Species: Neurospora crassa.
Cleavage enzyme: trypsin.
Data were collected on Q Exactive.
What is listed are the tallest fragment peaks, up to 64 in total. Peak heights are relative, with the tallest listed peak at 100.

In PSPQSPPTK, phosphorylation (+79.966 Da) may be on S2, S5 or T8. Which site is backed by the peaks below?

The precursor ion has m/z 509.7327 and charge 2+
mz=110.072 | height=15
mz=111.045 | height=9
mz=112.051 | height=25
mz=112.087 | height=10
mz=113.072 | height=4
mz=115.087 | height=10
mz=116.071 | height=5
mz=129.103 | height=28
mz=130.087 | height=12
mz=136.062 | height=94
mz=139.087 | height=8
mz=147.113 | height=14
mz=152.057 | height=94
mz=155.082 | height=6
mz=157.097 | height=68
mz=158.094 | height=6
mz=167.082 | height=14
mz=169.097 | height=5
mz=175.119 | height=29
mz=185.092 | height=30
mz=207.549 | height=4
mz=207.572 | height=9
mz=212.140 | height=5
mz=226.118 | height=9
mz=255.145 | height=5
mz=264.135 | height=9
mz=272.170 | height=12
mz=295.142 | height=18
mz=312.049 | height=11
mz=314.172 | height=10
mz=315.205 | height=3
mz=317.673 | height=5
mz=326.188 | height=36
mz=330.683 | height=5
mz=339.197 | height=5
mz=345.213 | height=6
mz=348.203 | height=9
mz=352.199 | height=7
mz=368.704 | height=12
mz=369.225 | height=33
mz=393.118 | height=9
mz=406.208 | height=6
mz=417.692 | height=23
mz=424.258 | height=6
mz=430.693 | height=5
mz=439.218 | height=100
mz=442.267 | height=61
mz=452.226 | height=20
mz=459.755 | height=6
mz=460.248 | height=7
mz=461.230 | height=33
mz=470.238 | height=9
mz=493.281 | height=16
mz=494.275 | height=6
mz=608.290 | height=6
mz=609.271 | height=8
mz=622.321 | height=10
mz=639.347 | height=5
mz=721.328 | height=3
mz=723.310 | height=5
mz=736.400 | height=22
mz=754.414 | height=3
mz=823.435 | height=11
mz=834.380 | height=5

Site assignment: S5 (PSPQS[Phospho]PPTK). S5 accounts for b2 at 185.092, y7++ at 417.692 and y5 at 609.271, which S2 cannot do. There is a fit between y3 at 345.213 and y4 at 442.267 and S5, and none between y3 at 345.213 and y4 at 442.267 and T8.

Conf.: 99%
Peaks accounted for:
  147.11 y1
  345.21 y3
  442.27 y4
  609.27 y5
  834.38 y7
  417.69 y7++
  185.09 b2
  129.10 y1-H2O
  130.09 y1-NH3
  424.26 y4-H2O
  639.35 y6-H3PO4
  736.40 y7-H3PO4
  368.70 y7-H3PO4++
  823.44 y8-H3PO4
  167.08 b2-H2O
  264.14 b3-H2O
  157.10 a2
  393.12 internal PQS[Phospho]